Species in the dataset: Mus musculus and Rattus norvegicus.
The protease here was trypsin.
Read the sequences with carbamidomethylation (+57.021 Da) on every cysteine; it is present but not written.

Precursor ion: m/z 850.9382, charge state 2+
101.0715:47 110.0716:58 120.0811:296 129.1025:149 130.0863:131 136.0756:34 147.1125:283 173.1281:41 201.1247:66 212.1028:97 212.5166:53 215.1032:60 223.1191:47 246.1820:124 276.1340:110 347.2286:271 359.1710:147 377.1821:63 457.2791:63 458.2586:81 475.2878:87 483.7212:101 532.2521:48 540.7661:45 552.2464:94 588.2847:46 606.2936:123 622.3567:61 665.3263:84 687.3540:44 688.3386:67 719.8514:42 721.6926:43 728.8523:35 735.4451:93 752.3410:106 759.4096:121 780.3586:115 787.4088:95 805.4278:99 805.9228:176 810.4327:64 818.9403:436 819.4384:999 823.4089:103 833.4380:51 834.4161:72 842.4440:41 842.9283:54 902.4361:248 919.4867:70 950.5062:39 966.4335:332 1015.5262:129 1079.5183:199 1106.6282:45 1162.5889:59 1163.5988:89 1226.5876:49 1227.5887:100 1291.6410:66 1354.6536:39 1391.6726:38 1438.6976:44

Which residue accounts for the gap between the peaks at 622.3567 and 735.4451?
A gap of 113.0884 fits leucine or isoleucine (L/I), residue mass 113.0841.

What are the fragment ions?
  147.1125 y1 +K
  246.1820 y2 +V
  347.2286 y3 +T
  475.2878 y4 +Q
  622.3567 y5 +F
  735.4451 y6 +I
  752.3410 b6
  966.4335 b8 +VD
  483.7212 b8(2+)
  1079.5183 b9 +I
  1226.5876 b10 +F
  1354.6536 b11 +Q
  129.1025 y1-H2O
  130.0863 y1-NH3
  457.2791 y4-H2O
  458.2586 y4-NH3
  833.4380 y7-NH3
  532.2521 b4-CH4SO
  688.3386 b6-CH4SO
  787.4088 b7-CH4SO
  902.4361 b8-CH4SO
  1015.5262 b9-CH4SO
  1162.5889 b10-CH4SO
  818.9403 parent-CH4SO(2+)
  359.1710 int FQT-H2O
  377.1821 int FQT
  101.0715 imm Q
  120.0811 imm F
  136.0756 imm Y

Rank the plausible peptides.
M[+15.9949]RYEGVVDIFQTVK (0.99)

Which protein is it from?
Receptor-type tyrosine-protein phosphatase S (Ptprs, B0V2N1, Mus musculus), residues 1859 to 1872 (not unique: other genes encoding it, 5).

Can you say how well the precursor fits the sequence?
Using the theoretical m/z of 850.9374, one obtains an error of +0.9 ppm.

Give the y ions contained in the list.
y1, y2, y3, y4, y5 and y6.

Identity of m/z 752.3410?
Identity of m/z 752.3410: b6 - the first 6 residues (MRYEGV), charge 1+.